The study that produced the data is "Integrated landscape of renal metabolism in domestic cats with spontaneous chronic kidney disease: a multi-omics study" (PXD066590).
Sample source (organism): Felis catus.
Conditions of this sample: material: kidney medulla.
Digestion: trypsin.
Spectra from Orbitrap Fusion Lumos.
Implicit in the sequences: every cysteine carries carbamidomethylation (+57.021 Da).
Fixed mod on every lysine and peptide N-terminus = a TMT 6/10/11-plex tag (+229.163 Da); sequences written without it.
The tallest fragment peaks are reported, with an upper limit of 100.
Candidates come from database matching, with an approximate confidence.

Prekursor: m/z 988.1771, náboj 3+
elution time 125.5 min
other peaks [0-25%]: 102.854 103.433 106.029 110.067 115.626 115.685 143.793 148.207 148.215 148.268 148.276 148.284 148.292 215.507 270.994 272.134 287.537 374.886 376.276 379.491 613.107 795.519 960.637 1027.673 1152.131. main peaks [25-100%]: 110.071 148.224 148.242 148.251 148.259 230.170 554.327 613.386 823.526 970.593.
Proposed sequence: VVNAPIFHVNADDPEAVM(ox)YVCK
Est. probability: 60%
Precursor neutral mass: 2961.509 Da
Ions assigned:
m/z 376.28: y1
m/z 613.39: b4
m/z 823.53: b6
m/z 970.59: b7
m/z 554.33: b8^2+
m/z 110.07: H immonium
m/z 230.17: whole tag